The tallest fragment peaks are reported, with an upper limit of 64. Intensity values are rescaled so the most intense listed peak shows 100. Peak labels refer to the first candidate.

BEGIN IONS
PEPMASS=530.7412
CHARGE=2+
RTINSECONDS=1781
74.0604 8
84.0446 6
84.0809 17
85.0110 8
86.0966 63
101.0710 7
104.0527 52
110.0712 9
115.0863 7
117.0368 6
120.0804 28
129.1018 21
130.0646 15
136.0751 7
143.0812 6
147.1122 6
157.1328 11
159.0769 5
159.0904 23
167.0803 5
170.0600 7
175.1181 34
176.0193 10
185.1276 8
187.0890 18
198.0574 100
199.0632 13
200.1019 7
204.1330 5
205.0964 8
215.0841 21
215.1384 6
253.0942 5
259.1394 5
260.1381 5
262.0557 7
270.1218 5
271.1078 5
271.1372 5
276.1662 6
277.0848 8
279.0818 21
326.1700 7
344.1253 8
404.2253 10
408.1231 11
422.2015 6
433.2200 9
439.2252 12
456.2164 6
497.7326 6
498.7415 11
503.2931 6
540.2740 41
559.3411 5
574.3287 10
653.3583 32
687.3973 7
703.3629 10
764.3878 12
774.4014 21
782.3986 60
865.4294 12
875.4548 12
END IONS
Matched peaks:
m/z 175.1181: y1 +R
m/z 276.1662: y2 +T
m/z 439.2252: y3 +Y
m/z 540.2740: y4 +T
m/z 653.3583: y5 +I
m/z 782.3986: y6 +E
m/z 279.0818: b2 +MM(+15.99)
m/z 408.1231: b3 +E
m/z 259.1394: y2-NH3
m/z 422.2015: y3-NH3
m/z 764.3878: y6-H2O
m/z 456.2164: y7-H2O²⁺
m/z 215.0841: b2-CH4SO
m/z 344.1253: b3-CH4SO
m/z 498.7415: p-CH4SO²⁺
m/z 74.0604: Imm-T
m/z 84.0446: Imm-E-H2O
m/z 86.0966: Imm-L/I
m/z 104.0527: Imm-M
m/z 136.0751: Imm-Y
Putative peptide: MM(+15.99)EITYTR (0.75) or M(+15.99)MEITYTR (0.20)
Localization is not certain.
Protein match: DUF1579 domain-containing protein (NITMOv2_0449, A0A0K2G7H0) | Location: 194-201 | Protein's organism: Nitrospira moscoviensis | Measured neutral mass: 1059.468 Da
Another precursor seems to contribute: WTAEAVGTAR, 2+, precursor 531.27. Ions: y4 404.2253, y5 503.2931, y6 574.3287, y8 774.4014, y9 875.4548

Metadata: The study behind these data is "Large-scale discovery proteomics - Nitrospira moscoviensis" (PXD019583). The sample analysed here came from Nitrospira moscoviensis. Experimental condition: run type: fraction series; strain: M-1; genome: NZ_CP011801.1; material: cells; medium: NOB mineral salts medium with nitrite; setting: membrane bioreactor, steady state; extract: soluble protein fraction, high pH reversed-phase fractionated; fraction: high pH fraction 4. The proteins had been digested by trypsin. The instrument in this experiment was Q Exactive.